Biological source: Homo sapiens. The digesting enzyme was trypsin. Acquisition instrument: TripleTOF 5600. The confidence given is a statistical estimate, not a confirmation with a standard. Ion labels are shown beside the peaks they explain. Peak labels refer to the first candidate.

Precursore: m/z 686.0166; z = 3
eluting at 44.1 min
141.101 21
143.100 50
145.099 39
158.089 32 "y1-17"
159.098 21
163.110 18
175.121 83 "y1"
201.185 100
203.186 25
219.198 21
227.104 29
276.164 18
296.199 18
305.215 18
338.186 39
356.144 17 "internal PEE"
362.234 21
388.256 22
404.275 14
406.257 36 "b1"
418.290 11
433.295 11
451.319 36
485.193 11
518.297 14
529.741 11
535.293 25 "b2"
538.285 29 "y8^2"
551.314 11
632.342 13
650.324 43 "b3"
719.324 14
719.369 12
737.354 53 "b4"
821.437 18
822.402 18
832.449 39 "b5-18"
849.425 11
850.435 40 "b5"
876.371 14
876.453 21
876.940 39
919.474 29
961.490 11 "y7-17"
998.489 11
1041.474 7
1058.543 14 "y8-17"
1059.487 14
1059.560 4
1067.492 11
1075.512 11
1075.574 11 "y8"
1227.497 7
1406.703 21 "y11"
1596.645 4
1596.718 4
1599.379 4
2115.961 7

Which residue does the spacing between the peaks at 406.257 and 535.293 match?
The gap amounts to 129.036; the matching residue is glutamate (E) at residue mass 129.043.

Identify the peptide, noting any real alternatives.
- [+304.2054]-TEDSLMPEEEFLRR, probability 99%

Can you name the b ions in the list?
b1, b2, b3, b4 and b5.

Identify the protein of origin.
Splicing factor 3A subunit 1 (SF3A1, Q15459), residues 687 to 700.

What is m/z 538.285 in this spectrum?
The identity of the m/z 538.285 peak is y8^2: the last 8 residues (PEEEFLRR), charge 2+.

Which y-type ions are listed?
y1, y8 and y11.